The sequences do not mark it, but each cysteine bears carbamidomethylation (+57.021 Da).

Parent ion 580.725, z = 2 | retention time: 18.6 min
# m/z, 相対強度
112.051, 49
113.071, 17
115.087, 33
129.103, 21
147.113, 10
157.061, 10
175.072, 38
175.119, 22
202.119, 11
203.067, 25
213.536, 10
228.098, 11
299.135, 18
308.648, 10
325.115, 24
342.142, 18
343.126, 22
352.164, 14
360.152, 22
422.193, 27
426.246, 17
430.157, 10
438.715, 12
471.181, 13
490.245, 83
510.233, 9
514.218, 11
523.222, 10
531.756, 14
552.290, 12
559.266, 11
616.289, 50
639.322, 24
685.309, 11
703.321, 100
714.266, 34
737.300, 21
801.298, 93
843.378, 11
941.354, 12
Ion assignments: {"y1+": 175.119, "y3+": 490.245, "y5+": 714.266, "y6+": 801.298, "b3+": 360.152, "y4-H3PO4+": 559.266, "y5-H3PO4+": 616.289, "y5-H3PO4++": 308.648, "y6-H3PO4+": 703.321, "y6-H3PO4++": 352.164, "b3-H2O+": 342.142, "b3-NH3+": 343.126, "b4-NH3+": 430.157}
ID: [-17.0265]-QTFSGS[+79.9663]WER
Confidence: 0.99
Other contenders: none found
Modified residues: cyclisation to pyroglutamate on the N-terminus and phosphorylation on S6
Chemical formula: C48H66N13O19P
Calculated mass: 1159.4336 Da
Intensity explained: 50%
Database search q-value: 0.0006
Observed mass: 1159.435 Da

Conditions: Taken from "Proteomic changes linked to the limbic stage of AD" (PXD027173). The sample is from Homo sapiens. Sample conditions: material: brain tissue, hippocampal formation; clinical group: Alzheimer's disease (Braak stage III-IV); extract: Fe(III)-IMAC phosphopeptide enrichment. Enzymatic digestion was performed using trypsin. MS/MS on Q Exactive HF, fragmentation by HCD.